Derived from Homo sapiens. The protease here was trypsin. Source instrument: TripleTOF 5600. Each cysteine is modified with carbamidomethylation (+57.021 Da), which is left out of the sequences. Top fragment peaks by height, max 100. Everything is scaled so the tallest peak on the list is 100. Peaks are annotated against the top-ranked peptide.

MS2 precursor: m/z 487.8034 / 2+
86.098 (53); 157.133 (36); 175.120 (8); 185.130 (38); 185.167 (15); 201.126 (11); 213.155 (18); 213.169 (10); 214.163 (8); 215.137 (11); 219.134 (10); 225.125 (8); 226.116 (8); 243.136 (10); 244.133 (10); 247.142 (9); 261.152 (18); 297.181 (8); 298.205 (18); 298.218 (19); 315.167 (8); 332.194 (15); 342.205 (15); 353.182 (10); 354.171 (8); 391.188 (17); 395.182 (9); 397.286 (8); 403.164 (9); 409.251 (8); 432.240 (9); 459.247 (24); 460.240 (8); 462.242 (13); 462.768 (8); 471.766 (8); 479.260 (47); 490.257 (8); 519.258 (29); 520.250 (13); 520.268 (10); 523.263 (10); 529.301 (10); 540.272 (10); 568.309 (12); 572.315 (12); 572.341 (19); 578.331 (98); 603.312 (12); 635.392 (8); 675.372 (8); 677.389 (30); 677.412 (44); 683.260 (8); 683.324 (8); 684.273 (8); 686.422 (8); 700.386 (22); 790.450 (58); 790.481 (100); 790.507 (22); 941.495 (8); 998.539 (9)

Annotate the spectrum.
* 261.15 = y2 +NK
* 332.19 = y3 +A
* 479.26 = y4 +F
* 578.33 = y5 +V
* 677.39 = y6 +V
* 790.48 = y7 +L
* 185.13 = b2 +AI
* 298.22 = b3 +L
* 397.29 = b4 +V
* 244.13 = y2-NH3
* 315.17 = y3-NH3
* 462.24 = y4-NH3
* 157.13 = a2
* 86.10 = imm. L/I

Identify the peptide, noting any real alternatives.
AILVVFANK, probability 99%

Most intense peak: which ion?
The signal at m/z 790.481 corresponds to y7, namely the last 7 residues (LVVFANK), charge 1+.

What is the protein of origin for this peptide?
ADP-ribosylation factor-like protein 1 (ARL1, P40616), residues 119 to 127.

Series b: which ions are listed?
b2, b3 and b4.

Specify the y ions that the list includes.
y2, y3, y4, y5, y6 and y7.